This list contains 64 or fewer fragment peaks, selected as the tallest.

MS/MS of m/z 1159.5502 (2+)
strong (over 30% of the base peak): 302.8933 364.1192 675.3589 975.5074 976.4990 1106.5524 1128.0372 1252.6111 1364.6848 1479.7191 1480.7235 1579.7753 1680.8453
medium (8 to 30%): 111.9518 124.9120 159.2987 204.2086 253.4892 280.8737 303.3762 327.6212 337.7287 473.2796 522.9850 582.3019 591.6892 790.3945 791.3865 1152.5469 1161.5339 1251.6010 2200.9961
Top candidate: TDM(+15.99)FQTVDLFEGKDMAAVQR (90%)
Calculated mass: 2317.0719 Da
Precursor error: +6.0 ppm
Backbone bonds with an ion: 8 of 19
Explained peaks: 473.28 y4; 675.36 y6; 790.39 y7; 975.51 y9; 1251.60 y11; 1364.68 y12; 1479.72 y13; 364.12 b3

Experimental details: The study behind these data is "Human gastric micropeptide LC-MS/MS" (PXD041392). Taxonomy: Homo sapiens. Cleavage enzyme: trypsin. Spectra were recorded on Orbitrap Fusion Lumos using HCD fragmentation.